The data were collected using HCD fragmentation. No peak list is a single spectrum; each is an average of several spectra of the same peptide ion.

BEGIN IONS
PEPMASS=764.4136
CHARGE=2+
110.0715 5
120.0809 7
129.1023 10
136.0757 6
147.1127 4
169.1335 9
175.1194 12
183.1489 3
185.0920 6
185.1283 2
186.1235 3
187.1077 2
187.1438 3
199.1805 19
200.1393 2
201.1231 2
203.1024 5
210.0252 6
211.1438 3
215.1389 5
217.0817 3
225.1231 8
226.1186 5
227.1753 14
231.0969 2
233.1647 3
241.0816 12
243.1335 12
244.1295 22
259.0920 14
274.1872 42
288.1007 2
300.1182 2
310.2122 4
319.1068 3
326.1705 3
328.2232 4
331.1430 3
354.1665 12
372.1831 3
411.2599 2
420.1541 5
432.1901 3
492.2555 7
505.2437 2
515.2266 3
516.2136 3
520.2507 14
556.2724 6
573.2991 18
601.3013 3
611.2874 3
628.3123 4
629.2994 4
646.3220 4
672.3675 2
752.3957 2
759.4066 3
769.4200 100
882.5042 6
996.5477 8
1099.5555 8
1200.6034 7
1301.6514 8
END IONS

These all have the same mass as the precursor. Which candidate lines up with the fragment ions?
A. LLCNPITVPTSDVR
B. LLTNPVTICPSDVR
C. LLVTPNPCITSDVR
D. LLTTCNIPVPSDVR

Chosen: D (LLTTCNIPVPSDVR).

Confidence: confident, 99%
Peaks accounted for: y1 175.1194; internal-IP-CO 183.1489; internal-PS 185.0920; internal-LT-CO 187.1438; a2 199.1805; internal-TT 203.1024; internal-IP 211.1438; internal-LT 215.1389; b2 227.1753; y2 274.1872; internal-PSD 300.1182; b3-H2O 310.2122; internal-TCN 319.1068; b3 328.2232; internal-CNI 331.1430; b4-H2O 411.2599; internal-TTCN 420.1541; internal-TCNI 432.1901; y5-NH3 556.2724; y5 573.2991; b6-H2O 628.3123; b6-NH3 629.2994; b6 646.3220; y6 672.3675; y7-NH3 752.3957; b7 759.4066; y7 769.4200; y8 882.5042; y9 996.5477; y10 1099.5555; y11 1200.6034; y12 1301.6514